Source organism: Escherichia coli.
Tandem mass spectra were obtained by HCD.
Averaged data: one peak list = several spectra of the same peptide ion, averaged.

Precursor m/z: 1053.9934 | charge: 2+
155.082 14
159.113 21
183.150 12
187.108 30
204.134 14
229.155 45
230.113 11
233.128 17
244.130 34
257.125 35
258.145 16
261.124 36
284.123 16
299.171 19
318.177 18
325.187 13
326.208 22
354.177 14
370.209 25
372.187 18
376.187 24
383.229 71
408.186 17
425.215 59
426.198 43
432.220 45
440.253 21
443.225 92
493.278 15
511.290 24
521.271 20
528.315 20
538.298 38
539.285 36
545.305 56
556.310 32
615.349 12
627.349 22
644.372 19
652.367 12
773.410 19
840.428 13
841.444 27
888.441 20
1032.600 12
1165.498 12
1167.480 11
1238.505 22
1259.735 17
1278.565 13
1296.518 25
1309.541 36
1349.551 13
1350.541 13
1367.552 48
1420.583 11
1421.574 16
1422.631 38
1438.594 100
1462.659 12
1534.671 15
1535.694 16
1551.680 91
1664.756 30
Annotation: 204.134 y2, 318.177 y3, 432.220 y4, 545.305 y5, 644.372 y6, 773.410 y7, 888.441 y8, 1296.518 y9, 1367.552 y10, 1438.594 y11, 1551.680 y12, 1664.756 y13, 187.108 b2, 258.145 b3, 372.187 b4, 443.225 b5, 556.310 b6, 627.349 y6-NH3, 1349.551 y10-H2O, 1350.541 y10-NH3, 1420.583 y11-H2O, 1421.574 y11-NH3, 354.177 b4-H2O, 425.215 b5-H2O, 426.198 b5-NH3, 538.298 b6-H2O, 539.285 b6-NH3, 652.367 b7-NH3, 159.113 a2, 528.315 a6, 257.125 int. ANA, 299.171 int. NAI, 370.209 int. ANAI
Plausible peptides:
1. SVANAIIAAC[Glutathione]DEVLNNGK, 99%
PTMs: glutathionylation on C10; Elemental formula: C85H143N25O33S2; Explained intensity: 62%; Backbone bonds with an ion: 15 of 17; From protein: Aspartate ammonia-lyase (aspA, P0AC38); Protein's organism: Escherichia coli